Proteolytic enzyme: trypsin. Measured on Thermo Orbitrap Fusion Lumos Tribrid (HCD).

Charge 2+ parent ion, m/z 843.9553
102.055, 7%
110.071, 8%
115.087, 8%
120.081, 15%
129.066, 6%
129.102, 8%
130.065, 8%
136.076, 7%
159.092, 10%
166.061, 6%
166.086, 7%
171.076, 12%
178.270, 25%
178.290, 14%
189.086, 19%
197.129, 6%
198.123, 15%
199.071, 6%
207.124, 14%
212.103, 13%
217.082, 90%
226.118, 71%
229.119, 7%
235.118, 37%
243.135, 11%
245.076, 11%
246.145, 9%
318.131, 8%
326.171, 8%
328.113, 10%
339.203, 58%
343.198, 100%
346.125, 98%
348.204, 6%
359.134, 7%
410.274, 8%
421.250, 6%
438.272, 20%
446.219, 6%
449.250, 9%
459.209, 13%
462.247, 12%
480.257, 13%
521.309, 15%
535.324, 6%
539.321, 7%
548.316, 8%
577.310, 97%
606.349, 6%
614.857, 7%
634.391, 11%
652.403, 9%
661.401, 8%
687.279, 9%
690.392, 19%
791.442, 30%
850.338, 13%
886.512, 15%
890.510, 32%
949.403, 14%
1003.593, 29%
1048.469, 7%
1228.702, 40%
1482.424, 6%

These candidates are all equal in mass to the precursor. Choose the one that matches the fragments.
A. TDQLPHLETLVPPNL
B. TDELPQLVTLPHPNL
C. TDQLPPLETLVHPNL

It's B: TDELPQLVTLPHPNL. Series b and y, matched ions: 5 for A, 13 for B and 4 for C.

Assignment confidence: near certain
Annotation: imm. E 102.055; imm. H 110.071; a(2) 189.086; int PQ-CO 198.123; b(2)-H2O 199.071; int PH-CO 207.124; int PN 212.103; b(2) 217.082; int PQ 226.118; y(2)-NH3 229.119; int PH 235.118; int EL 243.135; int DE 245.076; y(2) 246.145; a(3) 318.131; y(3)-NH3 326.171; b(3)-H2O 328.113; int LPQ 339.203; y(3) 343.198; b(3) 346.125; int LPH 348.204; int PQLV 438.272; int TLPH 449.250; b(4) 459.209; y(4)-H2O 462.247; y(4) 480.257; int PQLVT 539.321; y(5) 577.310; y(11)-NH3++ 606.349; y(11)++ 614.857; int PQLVTL 652.403; y(6) 690.392; y(7) 791.442; y(8) 890.510; y(9) 1003.593; y(11) 1228.702